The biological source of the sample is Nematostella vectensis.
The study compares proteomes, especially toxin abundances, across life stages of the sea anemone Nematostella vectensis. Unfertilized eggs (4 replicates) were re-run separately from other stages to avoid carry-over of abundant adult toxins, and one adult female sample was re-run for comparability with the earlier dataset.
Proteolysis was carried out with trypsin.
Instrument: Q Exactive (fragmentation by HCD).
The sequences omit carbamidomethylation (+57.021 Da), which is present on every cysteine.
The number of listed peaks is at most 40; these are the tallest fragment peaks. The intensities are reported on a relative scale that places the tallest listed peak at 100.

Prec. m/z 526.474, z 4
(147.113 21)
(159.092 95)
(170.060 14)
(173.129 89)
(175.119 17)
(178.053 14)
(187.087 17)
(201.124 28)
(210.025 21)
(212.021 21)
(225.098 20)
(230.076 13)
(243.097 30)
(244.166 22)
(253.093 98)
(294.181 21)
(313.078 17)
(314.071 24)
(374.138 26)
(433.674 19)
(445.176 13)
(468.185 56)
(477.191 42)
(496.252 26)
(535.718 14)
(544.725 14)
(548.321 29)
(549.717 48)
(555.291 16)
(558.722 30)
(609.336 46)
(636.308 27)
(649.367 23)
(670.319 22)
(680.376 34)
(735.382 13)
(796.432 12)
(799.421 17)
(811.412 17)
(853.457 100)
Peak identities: 147.11 = y1, 159.09 = Imm-W, 225.10 = a2, 253.09 = b2, 294.18 = y2, 433.67 = b7(2+), 468.19 = b8-H2O(2+), 477.19 = b8(2+), 549.72 = b9-H2O(2+), 555.29 = y4, 558.72 = b9(2+), 670.32 = y5
Peptide call: DHPESYHSYMWDNFFK (0.99)
Modified residues: none
Formula: C98H123N23O28S
Calculated mass: 2101.8629 Da
Matched intensity: 40%